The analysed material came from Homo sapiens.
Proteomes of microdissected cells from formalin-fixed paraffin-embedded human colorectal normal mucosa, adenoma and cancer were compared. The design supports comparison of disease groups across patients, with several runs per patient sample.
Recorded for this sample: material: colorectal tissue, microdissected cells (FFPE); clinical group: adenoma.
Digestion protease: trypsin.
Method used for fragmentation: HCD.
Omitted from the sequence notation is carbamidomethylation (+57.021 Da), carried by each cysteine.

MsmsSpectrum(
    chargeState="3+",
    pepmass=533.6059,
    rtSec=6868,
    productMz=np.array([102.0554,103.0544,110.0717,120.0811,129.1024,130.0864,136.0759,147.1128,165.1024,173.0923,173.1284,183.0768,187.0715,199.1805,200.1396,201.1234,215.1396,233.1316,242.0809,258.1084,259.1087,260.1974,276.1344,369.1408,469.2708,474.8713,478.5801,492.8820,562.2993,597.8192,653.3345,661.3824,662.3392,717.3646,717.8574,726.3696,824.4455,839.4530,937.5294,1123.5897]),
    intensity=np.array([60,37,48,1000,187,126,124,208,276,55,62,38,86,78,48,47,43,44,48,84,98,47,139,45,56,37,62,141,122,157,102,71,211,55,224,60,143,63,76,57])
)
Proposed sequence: FQEAGELYNRMLK
Reliability: 99%
Calculated mass: 1597.7923 Da
Explained intensity: 70%
Backbone bonds with an ion: 9 of 12
Measured neutral mass: 1597.796 Da
Labelled peaks:
147.1128 → y1
260.1974 → y2
661.3824 → y5
824.4455 → y6
937.5294 → y7
469.2708 → y7++
1123.5897 → y9
562.2993 → y9++
597.8192 → y10++
662.3392 → y11++
726.3696 → y12++
276.1344 → b2
129.1024 → y1-H2O
130.0864 → y1-NH3
653.3345 → y11-H2O++
717.3646 → y12-H2O++
259.1087 → b2-NH3
187.0715 → int. GE
258.1084 → int. QE
102.0554 → imm. E
120.0811 → imm. F
136.0759 → imm. Y